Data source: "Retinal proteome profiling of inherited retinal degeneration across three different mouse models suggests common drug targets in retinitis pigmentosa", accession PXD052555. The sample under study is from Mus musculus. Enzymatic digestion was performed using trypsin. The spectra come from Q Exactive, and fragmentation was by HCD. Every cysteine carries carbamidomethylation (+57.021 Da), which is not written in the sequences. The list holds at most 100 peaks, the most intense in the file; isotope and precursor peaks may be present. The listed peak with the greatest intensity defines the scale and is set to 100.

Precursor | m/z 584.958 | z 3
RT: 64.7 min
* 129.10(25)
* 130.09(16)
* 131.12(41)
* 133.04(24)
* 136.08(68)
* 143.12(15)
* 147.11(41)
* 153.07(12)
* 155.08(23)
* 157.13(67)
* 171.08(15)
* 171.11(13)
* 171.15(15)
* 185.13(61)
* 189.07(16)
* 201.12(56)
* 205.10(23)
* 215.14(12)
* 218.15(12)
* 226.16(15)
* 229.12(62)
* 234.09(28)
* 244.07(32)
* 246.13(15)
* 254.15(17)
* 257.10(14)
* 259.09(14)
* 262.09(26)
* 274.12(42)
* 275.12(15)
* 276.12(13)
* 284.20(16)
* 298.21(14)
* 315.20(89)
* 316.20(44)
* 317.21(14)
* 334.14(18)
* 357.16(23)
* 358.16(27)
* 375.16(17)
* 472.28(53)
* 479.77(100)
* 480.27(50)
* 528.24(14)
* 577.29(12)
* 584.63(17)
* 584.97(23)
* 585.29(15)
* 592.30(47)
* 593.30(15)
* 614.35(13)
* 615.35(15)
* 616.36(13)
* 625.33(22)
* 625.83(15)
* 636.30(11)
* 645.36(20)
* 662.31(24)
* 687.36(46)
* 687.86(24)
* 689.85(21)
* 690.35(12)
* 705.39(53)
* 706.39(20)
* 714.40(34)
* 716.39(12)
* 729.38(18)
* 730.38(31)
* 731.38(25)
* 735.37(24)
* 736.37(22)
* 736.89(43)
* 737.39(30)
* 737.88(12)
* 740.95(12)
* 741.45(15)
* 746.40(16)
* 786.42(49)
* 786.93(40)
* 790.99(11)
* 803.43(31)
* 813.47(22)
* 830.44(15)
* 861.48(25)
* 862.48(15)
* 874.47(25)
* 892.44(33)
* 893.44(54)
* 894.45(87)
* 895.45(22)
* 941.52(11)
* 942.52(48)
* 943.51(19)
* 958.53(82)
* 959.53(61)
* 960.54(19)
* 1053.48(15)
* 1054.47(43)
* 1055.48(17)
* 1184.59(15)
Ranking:
  CTIEAGYPGVLSSRDK [99%]
Formula: C74H121N21O26S
Calculated mass: 1751.8512 Da
Cleavages seen: 8 of 15
Protein: Retinaldehyde-binding protein 1 (Rlbp1, Q9Z275)
Position in protein: 138-153
Taxon: Mus musculus
Residues the ladder does not order: C1-T2, A5-Y7, G9-V10, S12-D15
Ion assignments: y9²⁺ 479.77, y9 958.53, immonium Y 136.08, y9 iso1 959.53, y6 705.39, y9²⁺ iso1 480.27, y5 592.30, y1 147.11, b2-H2O 244.07, a2 234.09, b2 262.09, y1-H2O 129.10, y8 861.48, a1 133.04, b3-H2O 357.16, y12²⁺ 625.33, y13²⁺ 689.85, y6 iso1 706.39, y9 iso2 960.54, b3 375.16, int. PGV 254.15, y1-NH3 130.09, y14²⁺ 746.40, y5 iso1 593.30, y12²⁺ iso1 625.83, y8 iso1 862.48, y13²⁺ iso1 690.35, y9-NH3 941.52